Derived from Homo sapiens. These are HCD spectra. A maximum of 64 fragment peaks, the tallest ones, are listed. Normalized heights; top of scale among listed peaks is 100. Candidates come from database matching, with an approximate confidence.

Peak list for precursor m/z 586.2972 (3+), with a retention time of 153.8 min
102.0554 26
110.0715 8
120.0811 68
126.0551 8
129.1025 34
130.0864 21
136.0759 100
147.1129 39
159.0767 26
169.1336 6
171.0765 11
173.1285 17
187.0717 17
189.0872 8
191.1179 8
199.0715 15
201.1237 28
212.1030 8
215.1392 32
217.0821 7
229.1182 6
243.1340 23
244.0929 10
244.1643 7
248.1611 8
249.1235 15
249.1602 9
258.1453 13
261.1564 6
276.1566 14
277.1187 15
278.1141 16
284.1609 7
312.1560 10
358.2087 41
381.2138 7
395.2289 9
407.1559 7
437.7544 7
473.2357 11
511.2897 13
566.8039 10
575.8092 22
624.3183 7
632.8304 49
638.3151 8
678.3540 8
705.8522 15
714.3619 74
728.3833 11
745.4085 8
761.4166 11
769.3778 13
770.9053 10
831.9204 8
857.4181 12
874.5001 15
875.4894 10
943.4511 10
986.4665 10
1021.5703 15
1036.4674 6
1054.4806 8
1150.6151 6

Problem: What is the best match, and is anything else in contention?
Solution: ESIYNEFLERTVEK, confident, 99%

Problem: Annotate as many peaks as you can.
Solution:
- 102.0554: a1
- 120.0811: immonium F
- 129.1025: y1-H2O
- 130.0864: y1-NH3
- 136.0759: immonium Y
- 147.1129: y1
- 173.1285: int(SI-CO)
- 189.0872: a2
- 199.0715: b2-H2O
- 201.1237: int(SI)
- 215.1392: int(LE-CO)
- 217.0821: b2
- 229.1182: int(VE)
- 243.1340: int(LE)
- 244.0929: int(NE)
- 249.1235: int(EF-CO)
- 258.1453: y2-H2O
- 276.1566: y2
- 277.1187: int(EF)
- 278.1141: int(YN)
- 312.1560: b3-H2O
- 381.2138: y6 2+
- 407.1559: int(YNE)
- 437.7544: y7 2+
- 511.2897: y8 2+
- 566.8039: y9-H2O 2+
- 575.8092: y9 2+
- 624.3183: y10-NH3 2+
- 632.8304: y10 2+
- 705.8522: y11-NH3 2+
- 714.3619: y11 2+
- 761.4166: y6
- 770.9053: y12 2+
- 874.5001: y7
- 1021.5703: y8
- 1150.6151: y9

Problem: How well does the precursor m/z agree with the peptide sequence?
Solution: Calculated m/z: 586.2966; error: +1.0 ppm.

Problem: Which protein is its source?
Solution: Aldehyde dehydrogenase X, mitochondrial (ALDH1B1, P30837), residues 329 to 342.

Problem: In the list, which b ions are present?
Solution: b2.

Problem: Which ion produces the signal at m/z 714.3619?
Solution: The m/z 714.3619 peak is y11 2+, meaning the last 11 residues (YNEFLERTVEK), charge 2+.